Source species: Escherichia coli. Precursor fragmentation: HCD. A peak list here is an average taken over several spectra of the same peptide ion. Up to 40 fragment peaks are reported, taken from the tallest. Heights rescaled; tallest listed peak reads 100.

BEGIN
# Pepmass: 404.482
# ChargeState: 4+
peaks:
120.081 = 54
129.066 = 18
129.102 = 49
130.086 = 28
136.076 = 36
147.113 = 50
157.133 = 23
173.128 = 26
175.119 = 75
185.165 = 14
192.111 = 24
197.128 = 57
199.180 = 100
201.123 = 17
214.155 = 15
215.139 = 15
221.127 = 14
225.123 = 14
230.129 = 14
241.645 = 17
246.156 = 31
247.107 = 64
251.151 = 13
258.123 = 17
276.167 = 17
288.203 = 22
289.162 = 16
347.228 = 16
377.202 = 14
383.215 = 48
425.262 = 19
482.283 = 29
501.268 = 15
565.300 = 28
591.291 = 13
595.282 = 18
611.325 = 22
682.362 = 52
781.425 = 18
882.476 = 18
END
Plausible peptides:
#1 LIQIQHTVAEVHAR, 99%
Modifications: none
Monoisotopic mass: 1613.9002 Da
Bonds covered: 8 of 13
From protein: Diguanylate cyclase DosC (dosC, P0AA89)
Protein's organism: Escherichia coli
Residues the ladder does not order: L1-H6
Fragment annotation: 173.128 (internal-TV-28); 175.119 (y1); 192.111 (y3^2+); 199.180 (a2); 201.123 (internal-TV); 241.645 (y4^2+); 246.156 (y2); 383.215 (y3); 482.283 (y4); 565.300 (y10-18^2+); 611.325 (y5); 682.362 (y6); 781.425 (y7); 882.476 (y8)